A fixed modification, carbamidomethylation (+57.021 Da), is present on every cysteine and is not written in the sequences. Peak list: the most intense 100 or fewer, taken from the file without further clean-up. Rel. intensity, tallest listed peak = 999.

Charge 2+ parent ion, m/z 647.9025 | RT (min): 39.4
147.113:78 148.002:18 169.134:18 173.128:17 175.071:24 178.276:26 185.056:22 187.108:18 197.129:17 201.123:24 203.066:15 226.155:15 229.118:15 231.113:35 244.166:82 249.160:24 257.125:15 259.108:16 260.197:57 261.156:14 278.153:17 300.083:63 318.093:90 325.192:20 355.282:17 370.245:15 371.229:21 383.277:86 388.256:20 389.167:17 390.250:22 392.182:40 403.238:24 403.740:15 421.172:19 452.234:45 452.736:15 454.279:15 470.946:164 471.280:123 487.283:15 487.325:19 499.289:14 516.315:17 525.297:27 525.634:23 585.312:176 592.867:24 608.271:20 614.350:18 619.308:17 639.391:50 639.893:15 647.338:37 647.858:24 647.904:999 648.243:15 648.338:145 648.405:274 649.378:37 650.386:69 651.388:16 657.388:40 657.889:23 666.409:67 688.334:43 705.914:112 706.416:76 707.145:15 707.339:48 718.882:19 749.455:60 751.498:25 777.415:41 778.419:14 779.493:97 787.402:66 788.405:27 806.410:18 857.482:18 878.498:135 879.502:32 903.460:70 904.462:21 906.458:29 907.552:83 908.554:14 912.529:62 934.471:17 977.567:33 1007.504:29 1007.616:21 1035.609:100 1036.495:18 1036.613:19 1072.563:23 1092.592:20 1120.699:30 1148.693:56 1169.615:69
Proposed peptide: RIIPWIQQLK
Certainty: 0.99
Modified residues: none; Calculated monoisotopic mass: 1293.7921 Da; Explained intensity: 45%; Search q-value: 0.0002; Neutral mass: 1293.790 Da
Ions assigned: 647.90 = precursor++; 648.41 = precursor++ 13C; 1035.61 = b8+; 779.49 = b6+; 383.28 = b3+; 907.55 = b7+; 147.11 = y1+; 666.41 = b5+; 912.53 = y7+; 260.20 = y2+; 1148.69 = b9+; 639.39 = precursor-NH3++; 1120.70 = a9+; 751.50 = a6+; 390.25 = b6++; 371.23 = y3-NH3+; 1007.62 = a8+; 388.26 = y3+; 325.19 = b5-NH3++; 1036.61 = b8+ 13C; 355.28 = a3+; 516.32 = y4+; 370.25 = y3-H2O+; 454.28 = b7++; 639.89 = precursor-NH3++ 13C; 499.29 = y4-NH3+; 908.55 = b7+ 13C

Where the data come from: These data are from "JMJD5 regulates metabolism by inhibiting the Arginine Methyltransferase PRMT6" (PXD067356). The study's record names Homo sapiens and Mus musculus. Experimental condition: genotype: JMJD5 catalytically dead mutant. Enzyme: trypsin. Recorded with HCD fragmentation (instrument: Orbitrap Fusion Lumos).